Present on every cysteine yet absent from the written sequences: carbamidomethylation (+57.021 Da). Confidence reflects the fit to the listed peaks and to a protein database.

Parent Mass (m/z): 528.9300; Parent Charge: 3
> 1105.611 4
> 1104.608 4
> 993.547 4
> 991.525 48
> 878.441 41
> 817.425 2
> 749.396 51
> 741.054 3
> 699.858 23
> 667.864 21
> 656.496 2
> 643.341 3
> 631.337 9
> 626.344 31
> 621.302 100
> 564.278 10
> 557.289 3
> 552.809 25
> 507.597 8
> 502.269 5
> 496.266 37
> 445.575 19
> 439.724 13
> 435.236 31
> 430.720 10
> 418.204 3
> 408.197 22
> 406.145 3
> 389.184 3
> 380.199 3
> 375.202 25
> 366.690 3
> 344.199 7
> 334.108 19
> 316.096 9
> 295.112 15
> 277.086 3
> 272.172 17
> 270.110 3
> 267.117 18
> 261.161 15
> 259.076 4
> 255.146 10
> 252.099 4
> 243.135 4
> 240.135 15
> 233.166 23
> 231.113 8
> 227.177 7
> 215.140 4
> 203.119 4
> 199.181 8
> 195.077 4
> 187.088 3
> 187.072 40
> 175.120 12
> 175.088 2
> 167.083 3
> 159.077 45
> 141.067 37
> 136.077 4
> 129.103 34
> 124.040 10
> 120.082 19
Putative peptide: GEM(+15.99)FILEKGEYPR
Match confidence: 99%
Elemental formula: C71H109N17O22S
Calculated mass: 1583.7654 Da
Precursor error: +1.8 ppm
Backbone bonds with an ion: 11 of 12
Protein: Beta-crystallin B1 (CRYBB1, P53674)
Residues: 111-123
Protein's organism: Homo sapiens
Precursor neutral mass: 1583.768 Da
Order not shown by the fragments: G1-E2
Ion assignments: 621.302 y(5); 749.396 y(6); 991.525 y(8); 159.077 a(2); 878.441 y(7); 187.072 b(2); 496.266 y(8)(2+); 435.236 y(3); 626.344 y(10)(2+); 375.202 y(6)(2+); 552.809 y(9)(2+); 233.166 internal-FI-28; 699.858 y(11)(2+); 408.197 internal-M(+15.99)FI; 667.864 y(11)-64(2+); 334.108 b(3); 120.082 imm. F; 267.117 internal-M(+15.99)F-28; 272.172 y(2); 261.161 internal-FI; 295.112 internal-M(+15.99)F; 439.724 y(7)(2+); 175.120 y(1); 430.720 y(7)-18(2+); 564.278 y(4); 255.146 y(2)-17; 316.096 b(3)-18; 199.181 internal-IL-28; 507.597 p-64(3+); 227.177 internal-IL; 215.140 internal-LE-28; 1105.611 y(9) iso1; 1104.608 y(9); 259.076 internal-EM(+15.99)-18; 136.077 imm. Y; 243.135 internal-LE; 277.086 internal-EM(+15.99); 366.690 y(6)-17(2+); 270.110 b(3)-64

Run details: Sample organism: Homo sapiens. The proteins underwent trypsin digestion. The fragmentation method was HCD.